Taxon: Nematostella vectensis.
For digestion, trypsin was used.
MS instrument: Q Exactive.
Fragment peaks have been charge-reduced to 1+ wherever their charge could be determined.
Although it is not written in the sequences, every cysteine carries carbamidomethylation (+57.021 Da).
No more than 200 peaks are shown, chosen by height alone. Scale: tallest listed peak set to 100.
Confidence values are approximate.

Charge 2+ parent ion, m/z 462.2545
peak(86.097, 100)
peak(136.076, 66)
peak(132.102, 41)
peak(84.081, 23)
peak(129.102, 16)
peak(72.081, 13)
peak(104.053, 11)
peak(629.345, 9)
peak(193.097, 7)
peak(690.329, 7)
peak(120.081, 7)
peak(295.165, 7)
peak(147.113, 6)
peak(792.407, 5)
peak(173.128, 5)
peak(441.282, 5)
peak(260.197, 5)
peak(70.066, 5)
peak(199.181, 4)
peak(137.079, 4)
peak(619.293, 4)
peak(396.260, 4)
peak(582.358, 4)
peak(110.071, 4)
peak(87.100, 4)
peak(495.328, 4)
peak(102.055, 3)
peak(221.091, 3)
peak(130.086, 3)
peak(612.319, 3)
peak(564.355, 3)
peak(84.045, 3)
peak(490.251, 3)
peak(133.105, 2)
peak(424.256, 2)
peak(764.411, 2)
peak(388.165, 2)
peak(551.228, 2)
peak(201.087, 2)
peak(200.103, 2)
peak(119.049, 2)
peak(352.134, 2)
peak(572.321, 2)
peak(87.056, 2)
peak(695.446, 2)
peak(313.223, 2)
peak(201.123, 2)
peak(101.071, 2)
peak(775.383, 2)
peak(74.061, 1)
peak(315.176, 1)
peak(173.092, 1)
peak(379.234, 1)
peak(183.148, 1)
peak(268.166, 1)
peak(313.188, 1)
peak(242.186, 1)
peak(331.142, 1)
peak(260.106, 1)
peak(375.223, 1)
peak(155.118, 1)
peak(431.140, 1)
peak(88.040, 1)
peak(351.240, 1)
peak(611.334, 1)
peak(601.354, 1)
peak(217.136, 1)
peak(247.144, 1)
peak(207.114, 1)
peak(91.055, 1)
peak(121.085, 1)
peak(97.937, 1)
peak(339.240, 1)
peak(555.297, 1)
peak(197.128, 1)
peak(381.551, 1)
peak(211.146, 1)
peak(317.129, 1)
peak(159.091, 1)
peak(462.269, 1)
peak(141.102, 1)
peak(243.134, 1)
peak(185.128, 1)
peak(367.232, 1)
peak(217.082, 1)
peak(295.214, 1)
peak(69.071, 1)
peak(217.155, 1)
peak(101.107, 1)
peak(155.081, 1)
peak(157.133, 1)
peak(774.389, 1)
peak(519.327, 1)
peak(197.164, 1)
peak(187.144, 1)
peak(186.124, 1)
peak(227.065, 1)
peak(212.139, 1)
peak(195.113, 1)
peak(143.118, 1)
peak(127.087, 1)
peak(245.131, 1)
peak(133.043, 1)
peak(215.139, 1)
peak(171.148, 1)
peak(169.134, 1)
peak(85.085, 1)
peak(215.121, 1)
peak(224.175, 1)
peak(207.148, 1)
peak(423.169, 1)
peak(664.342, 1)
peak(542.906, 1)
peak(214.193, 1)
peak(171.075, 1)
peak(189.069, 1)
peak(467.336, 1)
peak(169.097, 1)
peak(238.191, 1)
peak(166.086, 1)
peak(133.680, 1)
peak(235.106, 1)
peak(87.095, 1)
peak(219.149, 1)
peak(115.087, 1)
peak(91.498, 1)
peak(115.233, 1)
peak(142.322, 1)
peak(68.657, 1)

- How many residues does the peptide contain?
  Residues: 8.

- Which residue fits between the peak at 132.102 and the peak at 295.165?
  They sit 163.063 apart, and that matches tyrosine (Y) (residue mass 163.063).

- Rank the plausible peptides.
  #1 KLAQMGYL, 95%

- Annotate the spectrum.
  y1 at 132.102 | y2 at 295.165 | b2 at 242.186 | b3 at 313.223 | b4 at 441.282 | b5 at 572.321 | b6 at 629.345 | b6^2+ at 315.176 | b7 at 792.407 | b2-H2O at 224.175 | b3-H2O at 295.214 | b4-NH3 at 424.256 | b4-H2O^2+ at 212.139 | b5-NH3 at 555.297 | b6-H2O at 611.334 | b6-NH3 at 612.319 | b7-H2O at 774.389 | b7-NH3 at 775.383 | a1 at 101.107 | a2 at 214.193 | a7 at 764.411 | int(LA-CO) at 157.133 | int(LA) at 185.128 | int(MG) at 189.069 | int(GY-CO) at 193.097 | int(AQ) at 200.103 | int(GY) at 221.091 | int(QM) at 260.106 | int(LAQ) at 313.188 | int(QMG) at 317.129 | int(AQM) at 331.142 | int(MGY) at 352.134 | int(AQMG) at 388.165 | Imm-Q-NH3 at 84.045 | Imm-K-NH3 at 84.081 | Imm-L/I at 86.097 | Imm-Q at 101.071 | Imm-M at 104.053 | Imm-Y at 136.076 | Imm-K-NH3 iso1 at 85.085 | Imm-L/I iso1 at 87.100 | y1 iso1 at 133.105 | Imm-Y iso1 at 137.079

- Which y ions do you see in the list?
  y1 and y2.

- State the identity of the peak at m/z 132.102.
  m/z 132.102, ion y1, the last residue (L), charge 1+.